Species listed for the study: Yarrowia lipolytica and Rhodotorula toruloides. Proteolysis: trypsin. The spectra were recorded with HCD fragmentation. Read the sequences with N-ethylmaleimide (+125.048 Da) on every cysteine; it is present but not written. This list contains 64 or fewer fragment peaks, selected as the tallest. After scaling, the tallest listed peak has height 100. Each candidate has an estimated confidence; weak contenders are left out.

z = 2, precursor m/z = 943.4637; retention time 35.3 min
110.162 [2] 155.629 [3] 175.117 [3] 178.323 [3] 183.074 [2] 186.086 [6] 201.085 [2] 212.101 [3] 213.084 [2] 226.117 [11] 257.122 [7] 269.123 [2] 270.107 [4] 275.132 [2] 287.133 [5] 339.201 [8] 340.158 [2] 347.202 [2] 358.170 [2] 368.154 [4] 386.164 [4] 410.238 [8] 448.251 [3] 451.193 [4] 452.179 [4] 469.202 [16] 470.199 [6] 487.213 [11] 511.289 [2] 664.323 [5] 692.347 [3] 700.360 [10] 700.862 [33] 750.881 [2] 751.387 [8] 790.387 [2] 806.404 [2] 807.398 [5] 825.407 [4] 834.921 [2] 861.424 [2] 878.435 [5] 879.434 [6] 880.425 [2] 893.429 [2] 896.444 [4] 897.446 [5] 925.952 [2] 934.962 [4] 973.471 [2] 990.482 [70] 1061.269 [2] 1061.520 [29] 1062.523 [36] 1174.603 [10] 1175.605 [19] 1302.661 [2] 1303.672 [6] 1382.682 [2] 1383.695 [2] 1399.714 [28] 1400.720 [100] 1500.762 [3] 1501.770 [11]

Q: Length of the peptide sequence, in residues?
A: 18 residues long.

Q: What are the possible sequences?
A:
- EAGQTPQLAPTQSETTAR (very high, 99%)

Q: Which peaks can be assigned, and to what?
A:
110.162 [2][?] 155.629 [3][?] 175.117 [3][y1] 178.323 [3][?] 183.074 [2][b2-H2O] 186.086 [6][internal GQ] 201.085 [2][b2] 212.101 [3][?] 213.084 [2][?] 226.117 [11][internal PQ] 257.122 [7][internal AGQ] 269.123 [2][internal GQT-H2O] 270.107 [4][?] 275.132 [2][?] 287.133 [5][internal GQT] 339.201 [8][internal PQL] 340.158 [2][?] 347.202 [2][y3] 358.170 [2][a4] 368.154 [4][b4-H2O] 386.164 [4][b4] 410.238 [8][internal PQLA] 448.251 [3][y4] 451.193 [4][?] 452.179 [4][?] 469.202 [16][b5-H2O] 470.199 [6][?] 487.213 [11][b5] 511.289 [2][?] 664.323 [5][y6] 692.347 [3][?] 700.360 [10][y13²⁺] 700.862 [33][?] 750.881 [2][y14²⁺] 751.387 [8][?] 790.387 [2][?] 806.404 [2][y15-NH3²⁺] 807.398 [5][b8-H2O] 825.407 [4][b8] 834.921 [2][?] 861.424 [2][?] 878.435 [5][b9-H2O] 879.434 [6][?] 880.425 [2][?] 893.429 [2][y8] 896.444 [4][b9] 897.446 [5][?] 925.952 [2][?] 934.962 [4][?] 973.471 [2][?] 990.482 [70][y9] 1061.269 [2][?] 1061.520 [29][y10] 1062.523 [36][y10 iso1] 1174.603 [10][y11] 1175.605 [19][?] 1302.661 [2][y12] 1303.672 [6][?] 1382.682 [2][y13-NH3] 1383.695 [2][y13-NH3 iso1] 1399.714 [28][y13] 1400.720 [100][?] 1500.762 [3][y14] 1501.770 [11][?]

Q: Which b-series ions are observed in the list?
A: b2, b4, b5, b8 and b9.

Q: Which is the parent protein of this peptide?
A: FGENESH: predicted gene_3.244 protein (FGENESH: predicted gene_3.244, A0A0K3CBC3, Rhodotorula toruloides), residues 763 to 780; number of other genes with the same peptide: 1.

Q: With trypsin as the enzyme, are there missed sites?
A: No, none.

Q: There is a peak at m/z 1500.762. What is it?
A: m/z 1500.762 is due to y14, that is, the last 14 residues (TPQLAPTQSETTAR), charge 1+.